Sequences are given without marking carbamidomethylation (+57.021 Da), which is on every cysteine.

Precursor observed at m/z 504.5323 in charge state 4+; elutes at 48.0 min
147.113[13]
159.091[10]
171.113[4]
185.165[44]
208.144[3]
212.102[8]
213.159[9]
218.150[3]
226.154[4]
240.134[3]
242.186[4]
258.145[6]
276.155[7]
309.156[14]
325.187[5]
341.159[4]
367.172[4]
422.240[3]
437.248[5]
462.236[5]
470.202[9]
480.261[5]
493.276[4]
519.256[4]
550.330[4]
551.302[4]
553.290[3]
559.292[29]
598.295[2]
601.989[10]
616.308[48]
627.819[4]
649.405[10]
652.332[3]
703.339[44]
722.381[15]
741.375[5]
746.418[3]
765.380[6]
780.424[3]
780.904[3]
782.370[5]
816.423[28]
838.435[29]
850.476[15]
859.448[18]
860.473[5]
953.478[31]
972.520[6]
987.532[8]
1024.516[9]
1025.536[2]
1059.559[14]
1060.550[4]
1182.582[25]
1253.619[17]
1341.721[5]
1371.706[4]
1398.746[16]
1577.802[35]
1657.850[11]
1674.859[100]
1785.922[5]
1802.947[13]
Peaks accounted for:
147.11  y1
276.16  y2
462.24  y3
519.26  y4
616.31  y5
703.34  y6
816.42  y7
953.48  y8
1024.52  y9
1182.58  y11
1253.62  y12
1577.80  y15
1674.86  y16
1802.95  y17
213.16  b2
649.41  b6
258.15  y2-H2O
598.30  y5-H2O
1785.92  y17-NH3
185.17  a2
212.10  int. PN
226.15  int. KP
242.19  int. IK
309.16  int. PPN
325.19  int. PNL
341.16  int. PGW
367.17  int. SAAH
422.24  int. PPNL
437.25  int. KPPN
470.20  int. PGWE
493.28  int. PPNLA
159.09  imm(W)
Proposed peptide: VIKPPNLASAAHLSPGWEK
Assignment confidence: very high, 99%
Runners-up: none
Modified residues: none | Molecular formula: C93H147N25O25 | Monoisotopic mass: 2014.1000 Da | Precursor error: +0.0 ppm | Matched intensity: 68% | Cleavages seen: 15 of 18 | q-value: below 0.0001 | Source protein: AP-2 complex subunit alpha (SMACR_09495, A0A8S8ZK12) | Residues: 701-719 | Protein's organism: Sordaria macrospora | Precursor neutral mass: 2014.100 Da | Stretches of unproven order: V1-I2, P5-N6, S9-A10

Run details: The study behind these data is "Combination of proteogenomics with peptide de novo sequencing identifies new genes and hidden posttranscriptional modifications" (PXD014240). Source organism: Sordaria macrospora. The sample: strain: R19027 (wild type); genotype: wild type; genome: PRJNA391581; material: mycelium; time: 7 days; medium: BMM liquid medium; method: trypsin digestion, pH 8. The protein sample was treated with trypsin for digestion.